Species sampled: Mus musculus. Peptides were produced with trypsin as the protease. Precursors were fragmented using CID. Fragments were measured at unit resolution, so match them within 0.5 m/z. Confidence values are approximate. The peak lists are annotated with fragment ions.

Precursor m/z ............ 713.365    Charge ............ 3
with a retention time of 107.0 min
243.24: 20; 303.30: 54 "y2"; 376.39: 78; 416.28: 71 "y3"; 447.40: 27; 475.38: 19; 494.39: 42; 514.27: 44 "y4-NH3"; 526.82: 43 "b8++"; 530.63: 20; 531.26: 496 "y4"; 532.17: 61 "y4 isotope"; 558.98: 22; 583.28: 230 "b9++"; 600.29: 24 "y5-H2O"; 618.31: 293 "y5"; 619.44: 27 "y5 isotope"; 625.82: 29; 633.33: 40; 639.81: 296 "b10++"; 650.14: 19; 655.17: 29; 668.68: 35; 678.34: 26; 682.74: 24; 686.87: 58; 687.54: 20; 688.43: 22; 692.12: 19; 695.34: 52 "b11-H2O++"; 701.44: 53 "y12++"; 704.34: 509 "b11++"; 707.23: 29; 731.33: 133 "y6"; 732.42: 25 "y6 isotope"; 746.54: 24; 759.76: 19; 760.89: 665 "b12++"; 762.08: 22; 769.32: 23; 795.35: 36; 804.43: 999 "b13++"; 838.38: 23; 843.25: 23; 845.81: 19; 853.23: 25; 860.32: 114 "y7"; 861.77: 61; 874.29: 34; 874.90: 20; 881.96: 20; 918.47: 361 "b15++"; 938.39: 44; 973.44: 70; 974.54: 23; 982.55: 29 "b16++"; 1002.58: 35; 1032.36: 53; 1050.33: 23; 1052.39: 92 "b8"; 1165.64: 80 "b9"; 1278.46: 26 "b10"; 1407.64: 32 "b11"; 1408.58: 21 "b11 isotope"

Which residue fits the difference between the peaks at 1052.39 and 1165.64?
gap=113.25; residue=leucine or isoleucine (L/I); residue mass=113.08

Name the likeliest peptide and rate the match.
(tmt)-DGFTSEGEILEISDIQR
Confidence: confident, 99%

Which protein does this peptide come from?
IgLON family member 5 (Iglon5, Q8HW98), residues 171 to 187.

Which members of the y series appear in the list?
y2, y3, y4, y5, y6, y7 and y12.

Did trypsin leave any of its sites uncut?
Missed sites: 0.